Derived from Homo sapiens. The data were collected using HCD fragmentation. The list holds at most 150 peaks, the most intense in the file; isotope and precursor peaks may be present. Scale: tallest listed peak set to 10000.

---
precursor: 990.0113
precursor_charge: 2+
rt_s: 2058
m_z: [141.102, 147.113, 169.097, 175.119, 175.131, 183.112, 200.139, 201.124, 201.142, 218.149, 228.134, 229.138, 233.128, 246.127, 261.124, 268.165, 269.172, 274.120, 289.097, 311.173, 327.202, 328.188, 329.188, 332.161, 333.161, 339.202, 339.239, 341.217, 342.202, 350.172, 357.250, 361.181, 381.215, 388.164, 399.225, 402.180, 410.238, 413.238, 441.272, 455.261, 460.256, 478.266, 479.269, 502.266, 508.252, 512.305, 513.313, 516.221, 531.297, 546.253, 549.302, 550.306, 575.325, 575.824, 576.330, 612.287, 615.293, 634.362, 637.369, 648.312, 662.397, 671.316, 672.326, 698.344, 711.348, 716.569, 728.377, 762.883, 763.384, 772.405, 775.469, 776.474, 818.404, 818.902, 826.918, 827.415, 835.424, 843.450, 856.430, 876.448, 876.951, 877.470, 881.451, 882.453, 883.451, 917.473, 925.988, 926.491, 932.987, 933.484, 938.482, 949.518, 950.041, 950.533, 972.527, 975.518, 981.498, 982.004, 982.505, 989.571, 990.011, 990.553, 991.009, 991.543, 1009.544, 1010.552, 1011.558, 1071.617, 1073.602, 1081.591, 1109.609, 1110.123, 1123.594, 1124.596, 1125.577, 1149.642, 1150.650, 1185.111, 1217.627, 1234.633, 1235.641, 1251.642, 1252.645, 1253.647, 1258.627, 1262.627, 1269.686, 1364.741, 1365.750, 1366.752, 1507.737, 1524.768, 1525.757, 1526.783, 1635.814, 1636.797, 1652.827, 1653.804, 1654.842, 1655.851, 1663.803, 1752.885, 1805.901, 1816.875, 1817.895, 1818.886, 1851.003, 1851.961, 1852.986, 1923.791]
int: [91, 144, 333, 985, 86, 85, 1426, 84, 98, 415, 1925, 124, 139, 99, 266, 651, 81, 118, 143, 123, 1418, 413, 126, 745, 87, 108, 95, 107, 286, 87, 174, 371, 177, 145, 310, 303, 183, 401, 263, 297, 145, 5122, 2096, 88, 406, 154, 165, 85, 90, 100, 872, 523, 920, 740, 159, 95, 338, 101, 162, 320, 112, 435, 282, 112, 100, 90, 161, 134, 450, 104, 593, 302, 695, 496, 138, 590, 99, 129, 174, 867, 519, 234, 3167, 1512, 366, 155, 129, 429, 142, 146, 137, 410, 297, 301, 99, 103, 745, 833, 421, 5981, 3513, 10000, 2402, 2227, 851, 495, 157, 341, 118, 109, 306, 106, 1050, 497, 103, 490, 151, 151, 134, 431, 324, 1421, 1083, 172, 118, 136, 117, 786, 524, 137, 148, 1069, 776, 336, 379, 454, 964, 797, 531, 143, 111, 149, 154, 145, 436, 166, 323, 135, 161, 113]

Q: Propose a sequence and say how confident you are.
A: NLVQC(cam)IQNKPLYFADR (prob. 0.99)

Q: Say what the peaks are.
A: 175.12 is y1+ +R, 361.18 is y3+ +AD, 508.25 is y4+ +F, 671.32 is y5+ +Y, 881.45 is y7+ +PL, 1009.54 is y8+ +K, 1123.59 is y9+ +N, 1251.64 is y10+ +Q, 1364.74 is y11+ +I, 1524.77 is y12+ +C(cam), 762.88 is y12++, 1652.83 is y13+ +Q, 826.92 is y13++, 876.45 is y14++ +V, 932.99 is y15++ +L, 228.13 is b2+ +NL, 327.20 is b3+ +V, 455.26 is b4+ +Q, 615.29 is b5+ +C(cam), 728.38 is b6+ +I, 856.43 is b7+ +Q, 1234.63 is y10-NH3+, 1507.74 is y12-NH3+, 1635.81 is y13-NH3+, 818.40 is y13-NH3++, 711.35 is b6-NH3+, 200.14 is a2+, 981.50 is precursor-NH3++, 990.01 is precursor++, 246.13 is internal C(cam)I-CO, 274.12 is internal C(cam)I, 289.10 is internal QC(cam), 339.24 is internal KPL, 341.22 is internal LVQ, 388.16 is internal VQC(cam), 402.18 is internal QC(cam)I, 516.22 is internal C(cam)IQN, 201.14 is a2+ M+1, 229.14 is b2+ M+1, 672.33 is y5+ M+1, 818.90 is y13-NH3++ M+1, 876.95 is y14++ M+1, 882.45 is y7+ M+1, 883.45 is y7+ M+2, 933.48 is y15++ M+1, 982.00 is precursor-NH3++ M+1, 982.51 is precursor-NH3++ M+2, 1010.55 is y8+ M+1, 1011.56 is y8+ M+2, 1124.60 is y9+ M+1, 1235.64 is y10-NH3+ M+1, 1252.65 is y10+ M+1, 1253.65 is y10+ M+2, 1365.75 is y11+ M+1, 1366.75 is y11+ M+2

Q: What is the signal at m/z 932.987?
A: The signal at m/z 932.987 is annotated y15++: the last 15 residues (LVQCIQNKPLYFADR), charge 2+.

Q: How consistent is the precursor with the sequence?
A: Calc. m/z 990.0120, error -0.7 ppm.

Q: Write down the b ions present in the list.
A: b2, b3, b4, b5, b6 and b7.

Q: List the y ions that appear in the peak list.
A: y1, y3, y4, y5, y7, y8, y9, y10, y11, y12, y13, y14 and y15.